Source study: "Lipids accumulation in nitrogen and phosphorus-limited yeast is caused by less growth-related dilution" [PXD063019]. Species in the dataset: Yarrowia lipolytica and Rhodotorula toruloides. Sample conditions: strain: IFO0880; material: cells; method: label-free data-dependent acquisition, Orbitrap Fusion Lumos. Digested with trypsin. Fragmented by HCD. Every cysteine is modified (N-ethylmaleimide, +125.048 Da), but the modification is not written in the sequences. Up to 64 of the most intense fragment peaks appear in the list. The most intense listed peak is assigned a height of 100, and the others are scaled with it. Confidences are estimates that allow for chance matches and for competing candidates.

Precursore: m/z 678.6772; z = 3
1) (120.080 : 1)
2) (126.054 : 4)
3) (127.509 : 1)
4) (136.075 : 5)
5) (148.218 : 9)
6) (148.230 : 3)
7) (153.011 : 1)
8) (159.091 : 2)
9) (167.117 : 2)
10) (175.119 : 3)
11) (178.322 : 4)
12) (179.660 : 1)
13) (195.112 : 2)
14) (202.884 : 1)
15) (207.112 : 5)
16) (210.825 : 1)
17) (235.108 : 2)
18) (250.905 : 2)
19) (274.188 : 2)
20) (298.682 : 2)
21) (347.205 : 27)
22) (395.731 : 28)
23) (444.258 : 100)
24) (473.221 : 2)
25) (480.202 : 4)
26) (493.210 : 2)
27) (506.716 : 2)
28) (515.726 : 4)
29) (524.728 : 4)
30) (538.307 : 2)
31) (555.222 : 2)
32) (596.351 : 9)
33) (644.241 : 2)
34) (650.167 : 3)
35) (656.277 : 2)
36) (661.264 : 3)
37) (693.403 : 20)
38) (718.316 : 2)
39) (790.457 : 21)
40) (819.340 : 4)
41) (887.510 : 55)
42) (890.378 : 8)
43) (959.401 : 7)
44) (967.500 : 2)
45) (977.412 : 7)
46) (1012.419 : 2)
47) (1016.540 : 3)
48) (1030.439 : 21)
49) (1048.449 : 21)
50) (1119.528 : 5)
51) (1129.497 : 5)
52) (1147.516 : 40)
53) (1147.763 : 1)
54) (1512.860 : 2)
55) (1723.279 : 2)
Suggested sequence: SGWSHTYASAVPPPPLPNR
Confidence: 0.99
Close rivals: n/a
Mods: none | Elemental formula: C93H136N26O26 | Calculated mass: 2033.0119 Da | Precursor error: -1.1 ppm | Explained intensity: 87% | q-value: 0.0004 | Taxon: Rhodotorula toruloides
Ion assignments: immonium Y at 136.08, immonium W at 159.09, PP-28 internal at 167.12, y1 at 175.12, PP internal at 195.11, YA-28 internal at 207.11, YA internal at 235.11, y5^2+ at 298.68, y6^2+ at 347.21, y7^2+ at 395.73, y8^2+ at 444.26, b9-18^2+ at 480.20, b10-18^2+ at 515.73, b10^2+ at 524.73, y5 at 596.35, b6 at 656.28, y6 at 693.40, y7 at 790.46, b7 at 819.34, y8 at 887.51, b8 at 890.38, b9-18 at 959.40, b9 at 977.41, b10-18 at 1030.44, b10 at 1048.45, a11 at 1119.53, b11-18 at 1129.50, b11 at 1147.52